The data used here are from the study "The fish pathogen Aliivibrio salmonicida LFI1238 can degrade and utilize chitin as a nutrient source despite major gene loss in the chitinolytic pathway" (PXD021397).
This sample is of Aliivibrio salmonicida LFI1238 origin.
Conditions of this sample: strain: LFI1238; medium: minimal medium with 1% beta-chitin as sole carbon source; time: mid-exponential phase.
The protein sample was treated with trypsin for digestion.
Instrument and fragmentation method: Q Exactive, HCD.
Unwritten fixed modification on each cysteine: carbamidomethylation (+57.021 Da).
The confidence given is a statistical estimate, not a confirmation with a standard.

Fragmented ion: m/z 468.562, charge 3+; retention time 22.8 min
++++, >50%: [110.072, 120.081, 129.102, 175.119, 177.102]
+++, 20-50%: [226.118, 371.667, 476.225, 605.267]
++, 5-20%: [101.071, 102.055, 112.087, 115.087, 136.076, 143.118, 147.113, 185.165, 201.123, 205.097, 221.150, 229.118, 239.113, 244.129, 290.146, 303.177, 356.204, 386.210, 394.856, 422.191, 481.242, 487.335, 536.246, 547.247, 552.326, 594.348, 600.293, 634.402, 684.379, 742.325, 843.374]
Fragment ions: y1 175.119; y2 290.146; y3 476.225; y4 605.267; y5 742.325; y5(2+) 371.667; y6 843.374; y6(2+) 422.191; y8(2+) 536.246; y9(2+) 600.293; b2 205.097; a2 177.102; DL-CO internal 201.123; DL internal 229.118; TH internal 239.113; KD internal 244.129; LTHE internal 481.242; imm. E 102.055; imm. H 110.072; imm. R-NH3 112.087; imm. F 120.081
Likeliest peptide: GFKDLTHEWDR (high)
Mods: none; Elemental formula: C63H90N18O19; Cleavages seen: 8 of 10; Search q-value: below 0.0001; Measured neutral mass: 1402.664 Da